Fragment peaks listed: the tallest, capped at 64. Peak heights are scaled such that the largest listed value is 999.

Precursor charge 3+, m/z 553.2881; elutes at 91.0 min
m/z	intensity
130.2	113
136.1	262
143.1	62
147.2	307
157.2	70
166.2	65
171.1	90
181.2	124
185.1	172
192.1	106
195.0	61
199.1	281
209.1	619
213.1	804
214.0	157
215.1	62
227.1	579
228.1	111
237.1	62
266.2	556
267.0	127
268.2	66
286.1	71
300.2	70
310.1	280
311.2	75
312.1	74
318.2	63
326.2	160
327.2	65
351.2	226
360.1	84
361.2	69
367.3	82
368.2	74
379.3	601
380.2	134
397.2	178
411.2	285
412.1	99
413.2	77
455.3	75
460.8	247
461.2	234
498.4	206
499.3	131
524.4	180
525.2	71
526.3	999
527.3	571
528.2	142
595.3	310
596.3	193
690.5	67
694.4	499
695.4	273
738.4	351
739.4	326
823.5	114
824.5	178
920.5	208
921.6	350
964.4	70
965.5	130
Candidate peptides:
#1 AHGLFPDPEVALTYK, probability 99%
Theoretical neutral mass: 1656.8512 Da | Precursor error: -5.2 ppm | Matched intensity: 50% | Bonds covered: 12 of 14 | Protein: Chlorophyll a-b binding protein, chloroplastic (AB1Y20_019257, A0AB34JRV6) | Location: 84-98 | Neutral mass: 1656.842 Da | Order not fixed by the main ion series: A1-H2, P6-D7
Explained peaks:
130.2	113	unassigned
136.1	262	Y immonium
143.1	62	unassigned
147.2	307	y1
157.2	70	unassigned
166.2	65	unassigned
171.1	90	unassigned
181.2	124	a2 or b4-H2O++
185.1	172	unassigned
192.1	106	unassigned
195.0	61	unassigned
199.1	281	unassigned
209.1	619	b2
213.1	804	unassigned
214.0	157	unassigned
215.1	62	unassigned
227.1	579	unassigned
228.1	111	unassigned
237.1	62	unassigned
266.2	556	b3
267.0	127	unassigned
268.2	66	unassigned
286.1	71	unassigned
300.2	70	unassigned
310.1	280	y2
311.2	75	unassigned
312.1	74	unassigned
318.2	63	unassigned
326.2	160	unassigned
327.2	65	unassigned
351.2	226	a4
360.1	84	unassigned
361.2	69	unassigned
367.3	82	unassigned
368.2	74	unassigned
379.3	601	b4
380.2	134	b4 isotope
397.2	178	unassigned
411.2	285	y3
412.1	99	y3 isotope
413.2	77	unassigned
455.3	75	unassigned
460.8	247	y8++
461.2	234	unassigned
498.4	206	unassigned
499.3	131	unassigned
524.4	180	y4
525.2	71	y4 isotope
526.3	999	b5
527.3	571	unassigned
528.2	142	unassigned
595.3	310	y5
596.3	193	unassigned
690.5	67	unassigned
694.4	499	y6
695.4	273	y6 isotope
738.4	351	b7
739.4	326	unassigned
823.5	114	y7
824.5	178	unassigned
920.5	208	y8
921.6	350	unassigned
964.4	70	b9
965.5	130	unassigned

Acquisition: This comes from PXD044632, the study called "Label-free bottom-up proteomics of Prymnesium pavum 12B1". This one is from Prymnesium parvum. Sample conditions: strain: 12B1; material: lyophilized cell pellet; extract: tryptic peptides (urea/SDS lysate). The proteins had been digested by trypsin. Measured on Orbitrap Fusion (HCD). Expect fragment mass errors of up to 0.5 m/z.